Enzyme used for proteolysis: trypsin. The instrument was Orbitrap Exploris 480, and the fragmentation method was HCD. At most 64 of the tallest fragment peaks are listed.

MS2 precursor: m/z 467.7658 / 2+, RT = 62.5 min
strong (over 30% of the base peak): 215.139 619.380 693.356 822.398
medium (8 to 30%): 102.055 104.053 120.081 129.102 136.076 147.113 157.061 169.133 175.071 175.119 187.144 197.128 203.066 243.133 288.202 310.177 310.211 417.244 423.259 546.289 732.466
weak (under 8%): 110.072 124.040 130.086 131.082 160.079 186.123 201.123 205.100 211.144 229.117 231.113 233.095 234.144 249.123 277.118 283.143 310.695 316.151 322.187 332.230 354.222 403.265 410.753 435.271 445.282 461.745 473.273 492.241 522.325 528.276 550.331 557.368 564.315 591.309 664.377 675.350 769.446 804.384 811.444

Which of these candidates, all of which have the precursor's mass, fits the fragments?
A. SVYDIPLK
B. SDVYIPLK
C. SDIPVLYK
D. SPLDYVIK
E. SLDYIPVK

Chosen: C (SDIPVLYK).

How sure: 99%
Fragment annotation:
147.113  y1
310.177  y2
423.259  y3
522.325  y4
619.380  y5
732.466  y6
203.066  b2
316.151  b3
129.102  y1-18
130.086  y1-17
175.071  a2
310.211  internal IPV
473.273  internal PVLY
136.076  immonium Y
Probable co-eluting peptide: MTIDQFNFAGKK [z=3] - b2 233.095, y3 332.230, y4 403.265, y5 550.331, y6 664.377, y7 811.444